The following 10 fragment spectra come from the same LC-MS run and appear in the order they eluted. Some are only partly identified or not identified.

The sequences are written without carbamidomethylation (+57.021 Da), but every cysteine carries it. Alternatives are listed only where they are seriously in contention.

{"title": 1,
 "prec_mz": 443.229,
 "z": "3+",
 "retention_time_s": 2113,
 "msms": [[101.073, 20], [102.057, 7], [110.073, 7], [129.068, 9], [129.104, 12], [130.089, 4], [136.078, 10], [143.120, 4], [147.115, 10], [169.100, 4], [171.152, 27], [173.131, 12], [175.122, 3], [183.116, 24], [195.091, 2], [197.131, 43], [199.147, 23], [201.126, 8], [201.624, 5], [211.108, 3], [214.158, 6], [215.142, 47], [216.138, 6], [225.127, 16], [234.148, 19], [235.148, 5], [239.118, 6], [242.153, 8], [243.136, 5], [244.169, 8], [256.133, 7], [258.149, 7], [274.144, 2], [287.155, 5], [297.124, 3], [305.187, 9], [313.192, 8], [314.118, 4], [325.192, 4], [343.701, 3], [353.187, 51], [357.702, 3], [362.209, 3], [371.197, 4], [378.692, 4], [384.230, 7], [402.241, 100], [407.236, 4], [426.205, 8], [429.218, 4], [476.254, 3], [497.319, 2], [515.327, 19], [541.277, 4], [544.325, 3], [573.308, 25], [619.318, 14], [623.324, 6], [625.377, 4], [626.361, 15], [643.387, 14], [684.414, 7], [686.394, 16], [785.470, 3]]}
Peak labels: 147.115 (y1 +K), 244.169 (y2 +P), 407.236 (y3 +Y), 619.318 (y5 +PD), 378.692 (y6++ +H), 429.218 (y7++ +T), 129.104 (y1-H2O), 130.089 (y1-NH3), 541.277 (y9-H2O++), 211.108 (b2-H2O), 102.057 (a1), 201.126 (a2), 110.073 (imm H), 136.078 (imm Y)
Call: EVEITHPDYPK [90%]
Explained intensity: 13%
Looks chimeric with: EIQIPASK [z=2] - 234.148 (y2), 243.136 (b2), 305.187 (y3), 371.197 (b3), 402.241 (y4), 515.327 (y5), 643.387 (y6)

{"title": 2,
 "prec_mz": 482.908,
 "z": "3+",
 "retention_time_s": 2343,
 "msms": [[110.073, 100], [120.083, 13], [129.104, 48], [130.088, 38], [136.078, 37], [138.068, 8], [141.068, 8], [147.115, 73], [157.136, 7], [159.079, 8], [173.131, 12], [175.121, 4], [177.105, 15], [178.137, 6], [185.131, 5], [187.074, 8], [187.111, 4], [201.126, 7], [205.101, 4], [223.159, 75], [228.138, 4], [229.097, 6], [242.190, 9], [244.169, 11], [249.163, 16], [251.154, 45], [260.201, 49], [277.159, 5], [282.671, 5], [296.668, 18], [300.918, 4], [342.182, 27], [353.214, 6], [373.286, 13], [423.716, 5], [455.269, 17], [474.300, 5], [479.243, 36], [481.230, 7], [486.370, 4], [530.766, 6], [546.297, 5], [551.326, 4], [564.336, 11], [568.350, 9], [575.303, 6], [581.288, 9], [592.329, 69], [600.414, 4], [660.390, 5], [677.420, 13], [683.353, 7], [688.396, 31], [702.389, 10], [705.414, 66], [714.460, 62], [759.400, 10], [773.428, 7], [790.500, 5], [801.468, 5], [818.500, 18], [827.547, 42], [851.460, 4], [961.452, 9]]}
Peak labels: 175.121 (y1 +R), 546.297 (y4 +EIE), 683.353 (y5 +H), 342.182 (y5++), 423.716 (y6++ +Y), 961.452 (y7 +D), 481.230 (y7++), 530.766 (y8++ +V), 581.288 (y9++ +T), 187.074 (b2 +AD), 159.079 (a2), 110.073 (imm H), 136.078 (imm Y)
Call: ADVTVDYHEIER [99%]
Explained intensity: 20%
Looks chimeric with: HINNLLLK [z=2] - 147.115 (y1), 251.154 (b2), 260.201 (y2), 373.286 (y3), 479.243 (b4), 486.370 (y4), 592.329 (b5), 600.414 (y5), 705.414 (b6), 714.460 (y6), 818.500 (b7), 827.547 (y7)

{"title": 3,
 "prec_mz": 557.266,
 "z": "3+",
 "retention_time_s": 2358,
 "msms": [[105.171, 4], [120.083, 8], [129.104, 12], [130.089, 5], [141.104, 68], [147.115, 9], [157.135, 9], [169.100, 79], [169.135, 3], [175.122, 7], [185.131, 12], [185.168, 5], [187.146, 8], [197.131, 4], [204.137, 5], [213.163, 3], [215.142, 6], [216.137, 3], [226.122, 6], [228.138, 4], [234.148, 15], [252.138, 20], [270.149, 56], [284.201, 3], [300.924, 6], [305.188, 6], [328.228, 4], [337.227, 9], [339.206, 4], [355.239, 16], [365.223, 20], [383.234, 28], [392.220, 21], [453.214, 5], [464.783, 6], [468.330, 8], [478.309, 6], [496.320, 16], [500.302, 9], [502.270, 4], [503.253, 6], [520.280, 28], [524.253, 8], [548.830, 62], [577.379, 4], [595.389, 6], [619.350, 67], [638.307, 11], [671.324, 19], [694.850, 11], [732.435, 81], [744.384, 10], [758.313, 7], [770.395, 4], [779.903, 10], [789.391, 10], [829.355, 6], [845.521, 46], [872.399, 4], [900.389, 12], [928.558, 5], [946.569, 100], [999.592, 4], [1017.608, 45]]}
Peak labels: 175.122 (y1 +R), 453.214 (y3 +YD), 524.253 (y4 +A), 671.324 (y5 +F), 770.395 (y6 +V), 758.313 (b6), 829.355 (b7 +A), 900.389 (b8 +A), 872.399 (a8), 120.083 (imm F)
Call: RQDQDDAAVFAYDR [90%]
Explained intensity: 7%

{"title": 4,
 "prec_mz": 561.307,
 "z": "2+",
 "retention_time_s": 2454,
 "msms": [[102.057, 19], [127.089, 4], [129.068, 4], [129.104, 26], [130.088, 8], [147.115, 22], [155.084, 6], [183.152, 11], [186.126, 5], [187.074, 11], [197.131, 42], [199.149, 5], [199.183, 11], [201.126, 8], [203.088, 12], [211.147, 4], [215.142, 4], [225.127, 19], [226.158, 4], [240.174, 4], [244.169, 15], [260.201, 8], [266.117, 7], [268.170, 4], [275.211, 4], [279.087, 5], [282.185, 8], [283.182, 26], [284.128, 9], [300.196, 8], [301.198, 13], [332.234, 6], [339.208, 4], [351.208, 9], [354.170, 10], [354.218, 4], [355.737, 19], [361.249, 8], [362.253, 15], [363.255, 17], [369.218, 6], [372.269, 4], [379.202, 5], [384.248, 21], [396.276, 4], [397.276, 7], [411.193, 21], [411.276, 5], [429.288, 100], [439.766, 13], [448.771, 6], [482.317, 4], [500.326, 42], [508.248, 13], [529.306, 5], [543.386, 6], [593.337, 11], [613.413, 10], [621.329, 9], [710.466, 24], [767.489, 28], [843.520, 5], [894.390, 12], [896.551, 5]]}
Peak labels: 147.115 (y1 +K), 244.169 (y2 +P), 843.520 (y7), 279.087 (b2 +M[Oxidation]M), 130.088 (y1-NH3)
Call: M[Oxidation]MMNLLKPK [50%]; else MM[Oxidation]MNLLKPK [35%]
Positional isomers that this scan does not fully resolve.

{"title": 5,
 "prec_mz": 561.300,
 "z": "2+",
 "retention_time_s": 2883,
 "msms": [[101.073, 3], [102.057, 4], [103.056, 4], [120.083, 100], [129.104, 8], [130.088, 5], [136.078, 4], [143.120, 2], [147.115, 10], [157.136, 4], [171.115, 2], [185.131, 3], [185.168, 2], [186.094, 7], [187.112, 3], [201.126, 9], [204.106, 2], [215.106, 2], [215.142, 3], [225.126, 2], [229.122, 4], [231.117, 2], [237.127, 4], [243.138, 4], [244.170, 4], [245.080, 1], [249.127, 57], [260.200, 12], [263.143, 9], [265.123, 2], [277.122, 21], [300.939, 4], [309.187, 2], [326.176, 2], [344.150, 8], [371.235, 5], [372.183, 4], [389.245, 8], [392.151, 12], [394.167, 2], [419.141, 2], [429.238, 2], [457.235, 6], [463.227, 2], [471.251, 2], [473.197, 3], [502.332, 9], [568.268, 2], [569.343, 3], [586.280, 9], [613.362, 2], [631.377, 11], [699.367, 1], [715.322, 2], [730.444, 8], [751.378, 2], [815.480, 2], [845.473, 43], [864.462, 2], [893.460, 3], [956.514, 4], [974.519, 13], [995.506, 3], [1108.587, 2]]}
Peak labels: 147.115 (y1 +K), 260.200 (y2 +I), 389.245 (y3 +E), 502.332 (y4 +I), 631.377 (y5 +E), 730.444 (y6 +V), 845.473 (y7 +D), 974.519 (y8 +E), 277.122 (b2 +FE), 392.151 (b3 +D), 129.104 (y1-H2O), 130.088 (y1-NH3), 371.235 (y3-H2O), 613.362 (y5-H2O), 956.514 (y8-H2O), 249.127 (a2), 187.112 (internal-DV-CO), 201.126 (internal-VE-CO), 215.106 (internal-DV), 215.142 (internal-EI-CO), 225.126 (internal-EI-H2O), 229.122 (internal-VE), 243.138 (internal-EI), 245.080 (internal-ED), 344.150 (internal-EDV), 372.183 (internal-EIE), 457.235 (internal-DVEI), 471.251 (internal-VEIE), 473.197 (internal-EDVE), 102.057 (imm E), 120.083 (imm F)
Call: FEDVEIEIK [99%]
Explained intensity: 80%

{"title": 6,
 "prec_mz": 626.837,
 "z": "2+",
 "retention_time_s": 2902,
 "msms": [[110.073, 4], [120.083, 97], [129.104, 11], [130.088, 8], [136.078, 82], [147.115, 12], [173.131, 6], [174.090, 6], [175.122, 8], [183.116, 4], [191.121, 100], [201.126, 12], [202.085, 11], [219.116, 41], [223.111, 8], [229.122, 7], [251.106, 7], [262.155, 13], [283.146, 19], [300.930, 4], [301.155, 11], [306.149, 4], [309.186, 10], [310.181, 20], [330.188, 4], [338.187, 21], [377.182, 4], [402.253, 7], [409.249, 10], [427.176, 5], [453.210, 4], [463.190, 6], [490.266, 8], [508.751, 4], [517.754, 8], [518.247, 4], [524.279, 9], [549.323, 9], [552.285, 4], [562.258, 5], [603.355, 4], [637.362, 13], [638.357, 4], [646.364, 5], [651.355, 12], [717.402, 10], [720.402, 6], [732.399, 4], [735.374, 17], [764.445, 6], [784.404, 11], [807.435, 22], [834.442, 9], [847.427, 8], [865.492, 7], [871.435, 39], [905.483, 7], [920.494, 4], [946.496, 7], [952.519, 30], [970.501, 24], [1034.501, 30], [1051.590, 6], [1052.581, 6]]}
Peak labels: 175.122 (y1 +R), 262.155 (y2 +S), 377.182 (y3 +D), 490.266 (y4 +I), 735.374 (y7 +SSA), 834.442 (y8 +V), 905.483 (y9 +A), 201.126 (b2 +IS), 183.116 (b2-H2O), 330.188 (b3-H2O), 173.131 (a2), 306.149 (internal-SFA), 120.083 (imm F)
Call: ISFAVSSAIDSR [90%]
Explained intensity: 21%
Looks chimeric with: AFYSM[Oxidation]LDVYK [z=2] - 147.115 (y1), 219.116 (b2), 310.181 (y2), 409.249 (y3), 524.279 (y4), 637.362 (y5), 784.404 (y6), 871.435 (y7), 1034.501 (y8)

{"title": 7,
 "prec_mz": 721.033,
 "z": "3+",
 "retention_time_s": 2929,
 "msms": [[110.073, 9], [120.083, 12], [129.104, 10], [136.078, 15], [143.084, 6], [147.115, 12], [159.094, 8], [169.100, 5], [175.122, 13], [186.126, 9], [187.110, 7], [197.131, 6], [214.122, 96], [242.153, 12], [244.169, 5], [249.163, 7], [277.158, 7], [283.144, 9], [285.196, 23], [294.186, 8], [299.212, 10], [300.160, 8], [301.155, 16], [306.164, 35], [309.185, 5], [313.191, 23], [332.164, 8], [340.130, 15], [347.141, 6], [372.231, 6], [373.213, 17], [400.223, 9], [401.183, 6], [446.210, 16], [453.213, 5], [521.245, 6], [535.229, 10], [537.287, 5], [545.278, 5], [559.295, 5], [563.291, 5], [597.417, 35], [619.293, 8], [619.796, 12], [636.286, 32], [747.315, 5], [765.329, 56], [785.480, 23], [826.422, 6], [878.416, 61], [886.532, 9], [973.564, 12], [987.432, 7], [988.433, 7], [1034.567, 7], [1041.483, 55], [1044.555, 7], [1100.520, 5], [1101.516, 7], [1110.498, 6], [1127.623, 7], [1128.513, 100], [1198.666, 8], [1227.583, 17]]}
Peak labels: 175.122 (y1 +R), 597.417 (y5), 299.212 (y5++), 785.480 (y7 +GM), 886.532 (y8 +T), 973.564 (y9 +S), 537.287 (b5), 1041.483 (b11), 521.245 (b11++), 110.073 (imm H), 120.083 (imm F)
Call: ATNHLGGFEGGM[Oxidation]STGMPIIVR [90%]
Explained intensity: 19%

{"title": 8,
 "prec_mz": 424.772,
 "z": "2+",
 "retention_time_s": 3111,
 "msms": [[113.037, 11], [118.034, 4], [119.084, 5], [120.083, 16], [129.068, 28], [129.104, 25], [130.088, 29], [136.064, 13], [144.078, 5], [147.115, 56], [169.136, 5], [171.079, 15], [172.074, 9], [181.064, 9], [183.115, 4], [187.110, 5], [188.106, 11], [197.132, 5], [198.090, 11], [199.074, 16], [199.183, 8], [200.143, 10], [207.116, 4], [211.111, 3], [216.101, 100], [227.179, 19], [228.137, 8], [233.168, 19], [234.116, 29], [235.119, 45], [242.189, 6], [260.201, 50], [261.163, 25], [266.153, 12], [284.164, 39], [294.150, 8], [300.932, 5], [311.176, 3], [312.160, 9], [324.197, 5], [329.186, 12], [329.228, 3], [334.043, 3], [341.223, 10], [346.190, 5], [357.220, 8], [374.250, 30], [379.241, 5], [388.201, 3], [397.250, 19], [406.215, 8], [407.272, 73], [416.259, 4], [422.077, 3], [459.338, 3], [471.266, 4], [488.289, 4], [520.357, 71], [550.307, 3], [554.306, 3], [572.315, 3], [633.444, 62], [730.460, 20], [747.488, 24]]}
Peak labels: 147.115 (y1 +K), 260.201 (y2 +L), 407.272 (y3 +F), 520.357 (y4 +L), 633.444 (y5 +I), 747.488 (y6 +N), 374.250 (y6++), 216.101 (b2 +TN), 329.186 (b3 +I), 129.104 (y1-H2O), 130.088 (y1-NH3), 242.189 (y2-H2O), 730.460 (y6-NH3), 198.090 (b2-H2O), 199.074 (b2-NH3), 311.176 (b3-H2O), 312.160 (b3-NH3), 572.315 (b5-NH3), 188.106 (a2), 416.259 (parent-NH3++), 199.183 (internal-IL-CO), 200.143 (internal-NI-CO), 227.179 (internal-IL), 228.137 (internal-NI), 233.168 (internal-LF-CO), 261.163 (internal-LF), 341.223 (internal-NIL), 120.083 (imm F)
Call: TNILFLK [99%]
Explained intensity: 68%

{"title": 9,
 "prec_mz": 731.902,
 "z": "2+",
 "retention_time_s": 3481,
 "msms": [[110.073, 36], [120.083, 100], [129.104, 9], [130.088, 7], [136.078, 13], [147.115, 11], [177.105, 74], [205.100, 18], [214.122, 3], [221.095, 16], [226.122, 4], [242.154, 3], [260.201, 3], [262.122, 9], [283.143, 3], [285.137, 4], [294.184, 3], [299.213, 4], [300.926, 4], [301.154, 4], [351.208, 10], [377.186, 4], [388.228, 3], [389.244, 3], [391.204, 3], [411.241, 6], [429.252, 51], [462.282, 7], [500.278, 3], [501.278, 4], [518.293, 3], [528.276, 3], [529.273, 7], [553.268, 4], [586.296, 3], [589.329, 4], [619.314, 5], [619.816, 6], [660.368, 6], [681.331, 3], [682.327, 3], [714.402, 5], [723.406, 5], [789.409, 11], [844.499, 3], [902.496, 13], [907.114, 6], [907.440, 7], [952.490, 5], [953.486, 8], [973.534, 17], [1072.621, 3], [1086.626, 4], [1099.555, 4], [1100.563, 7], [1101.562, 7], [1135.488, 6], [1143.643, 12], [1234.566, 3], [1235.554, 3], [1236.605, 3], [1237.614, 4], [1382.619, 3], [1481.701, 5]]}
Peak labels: 147.115 (y1 +K), 260.201 (y2 +L), 389.244 (y3 +E), 518.293 (y4 +E), 589.329 (y5 +A), 660.368 (y6 +A), 789.409 (y7 +E), 902.496 (y8 +I), 973.534 (y9 +A), 1086.626 (y10 +L), 1143.643 (y11 +G), 221.095 (b2 +YG), 377.186 (b4 +VG), 129.104 (y1-H2O), 130.088 (y1-NH3), 500.278 (y4-H2O), 214.122 (internal-GVG), 242.154 (internal-GLA), 136.078 (imm Y)
Call: YGVGLAIEAAEELK [99%]
Explained intensity: 24%
Looks chimeric with: GFGFIEREDGDDVFVHFSAIQSDGFK [z=4] - 205.100 (b2), 262.122 (b3), 294.184 (y2), 351.208 (y3), 553.268 (y5), 681.331 (y6), 952.490 (y9), 1099.555 (y10)

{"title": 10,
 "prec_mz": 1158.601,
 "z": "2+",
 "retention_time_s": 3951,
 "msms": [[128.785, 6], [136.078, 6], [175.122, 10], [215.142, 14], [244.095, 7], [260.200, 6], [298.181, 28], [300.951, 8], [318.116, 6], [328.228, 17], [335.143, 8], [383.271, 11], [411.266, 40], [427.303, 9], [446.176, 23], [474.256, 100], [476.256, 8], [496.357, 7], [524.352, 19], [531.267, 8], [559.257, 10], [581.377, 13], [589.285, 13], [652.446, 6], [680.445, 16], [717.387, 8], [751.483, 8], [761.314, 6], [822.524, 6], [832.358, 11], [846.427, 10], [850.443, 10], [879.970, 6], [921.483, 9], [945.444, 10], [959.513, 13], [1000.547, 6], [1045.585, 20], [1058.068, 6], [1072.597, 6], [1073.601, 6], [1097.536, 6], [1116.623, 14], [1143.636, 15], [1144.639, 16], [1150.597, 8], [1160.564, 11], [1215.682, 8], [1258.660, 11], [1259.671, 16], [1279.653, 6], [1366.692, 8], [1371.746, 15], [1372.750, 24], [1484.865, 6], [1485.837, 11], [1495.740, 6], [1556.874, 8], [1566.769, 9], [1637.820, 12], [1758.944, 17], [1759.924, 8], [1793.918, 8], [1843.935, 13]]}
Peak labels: 175.122 (y1 +R), 474.256 (y4 +PMA), 589.285 (y5 +D), 717.387 (y6 +K), 846.427 (y7 +E), 959.513 (y8 +L), 1072.597 (y9 +I), 1143.636 (y10 +A), 1258.660 (y11 +D), 1371.746 (y12 +L), 318.116 (b3 +MAD), 446.176 (b4 +Q), 559.257 (b5 +I), 761.314 (b7 +SD), 832.358 (b8 +A), 945.444 (b9 +I), 531.267 (a5), 1073.601 (y9 isotope), 1144.639 (y10 isotope), 1259.671 (y11 isotope)
Call: MADQISDAILDAILEKDPMAR [99%]
Explained intensity: 39%
Looks chimeric with: SPLLIGVAAESNMLASDAM[Oxidation]AVIK [z=2] - 260.200 (y2), 298.181 (b3), 411.266 (b4), 524.352 (b5), 581.377 (b6), 680.445 (b7), 751.483 (b8), 822.524 (b9), 850.443 (y8), 921.483 (y9), 1279.653 (y12), 1366.692 (y13), 1495.740 (y14), 1566.769 (y15), 1637.820 (y16)

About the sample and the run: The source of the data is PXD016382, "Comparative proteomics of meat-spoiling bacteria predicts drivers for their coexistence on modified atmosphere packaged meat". Sample details: material: bacterial cells; medium: meat simulation medium; time: exponential growth phase. Cleaved with trypsin. Acquisition: HCD on Q Exactive HF-X.